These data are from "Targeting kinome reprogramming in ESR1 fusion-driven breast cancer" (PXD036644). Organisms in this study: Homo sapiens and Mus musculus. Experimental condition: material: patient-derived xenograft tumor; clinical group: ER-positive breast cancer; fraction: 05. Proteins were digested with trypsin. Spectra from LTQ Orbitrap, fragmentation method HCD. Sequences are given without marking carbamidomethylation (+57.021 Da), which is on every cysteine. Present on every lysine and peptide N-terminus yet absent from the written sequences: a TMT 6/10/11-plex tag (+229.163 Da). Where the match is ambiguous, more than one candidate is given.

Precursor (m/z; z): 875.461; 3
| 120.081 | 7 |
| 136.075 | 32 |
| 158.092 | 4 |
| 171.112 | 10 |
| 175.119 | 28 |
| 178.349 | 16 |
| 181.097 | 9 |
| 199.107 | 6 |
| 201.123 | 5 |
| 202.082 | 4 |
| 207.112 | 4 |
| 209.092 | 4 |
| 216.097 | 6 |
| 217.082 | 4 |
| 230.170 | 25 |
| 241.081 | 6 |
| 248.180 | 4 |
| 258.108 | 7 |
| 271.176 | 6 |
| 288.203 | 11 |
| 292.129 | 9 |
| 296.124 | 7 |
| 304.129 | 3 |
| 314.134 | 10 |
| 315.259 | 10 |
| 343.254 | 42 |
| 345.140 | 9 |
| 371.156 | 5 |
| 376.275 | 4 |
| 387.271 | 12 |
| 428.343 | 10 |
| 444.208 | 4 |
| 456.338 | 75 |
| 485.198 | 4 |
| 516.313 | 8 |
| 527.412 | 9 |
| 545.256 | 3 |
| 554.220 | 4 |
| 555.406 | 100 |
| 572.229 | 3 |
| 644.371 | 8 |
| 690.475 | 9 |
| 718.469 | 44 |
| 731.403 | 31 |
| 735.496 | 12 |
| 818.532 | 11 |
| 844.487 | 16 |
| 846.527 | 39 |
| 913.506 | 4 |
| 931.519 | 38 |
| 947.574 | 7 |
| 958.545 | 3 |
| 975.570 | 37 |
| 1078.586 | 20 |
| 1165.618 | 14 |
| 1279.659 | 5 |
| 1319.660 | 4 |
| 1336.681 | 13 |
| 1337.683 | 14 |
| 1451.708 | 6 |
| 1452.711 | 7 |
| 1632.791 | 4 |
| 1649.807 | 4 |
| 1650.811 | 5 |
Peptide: LIVYQEPTDGNSFSLSQEVLR
Reliability: 0.99
Modifications: only the fixed ones
Elemental formula: C114[13C]4H187N28[15N]O38
Share of listed intensity explained: 93%
Cleavages seen: 19 of 20
Source protein: Stimulator of interferon genes protein (Sting1, Q3TBT3)
Residues: 310-330
Organism: Mus musculus
Peak labels:
- b3, 555.406
- b2, 456.338
- b4, 718.469
- b1, 343.254
- b5, 846.527
- y8, 931.519
- b6, 975.570
- immonium Y, 136.075
- y6, 731.403
- y1, 175.119
- whole tag, 230.170
- y9, 1078.586
- y7, 844.487
- y12 iso1, 1337.683
- y10, 1165.618
- y12, 1336.681
- y3, 387.271
- y2, 288.203
- a5, 818.532
- a1, 315.259
- internal-PT-CO, 171.112
- internal-PTD, 314.134
- a2, 428.343
- internal-SQE, 345.140
- a3, 527.412
- internal-YQ, 292.129
- internal-PT-H2O, 181.097
- a4, 690.475
- y5, 644.371
- y4, 516.313
- internal-PTD-H2O, 296.124
- a6, 947.574
- y13 iso1, 1452.711
- internal-QE, 258.108
- immonium F, 120.081
- internal-SQ, 216.097
- internal-PT, 199.107
- y2-NH3, 271.176
- y13, 1451.708
- y15 iso1, 1650.811
- internal-SL, 201.123
- y11, 1279.659
- internal-PTDG, 371.156
- y12-NH3, 1319.660
- y15, 1649.807
- internal-PTDGN, 485.198
- internal-NS, 202.082
- y15-NH3, 1632.791
- internal-TD, 217.082
- y1-NH3, 158.092
- internal-SQEV, 444.208
- y8-H2O, 913.506
- internal-PTDGNS, 572.229
- b6-NH3, 958.545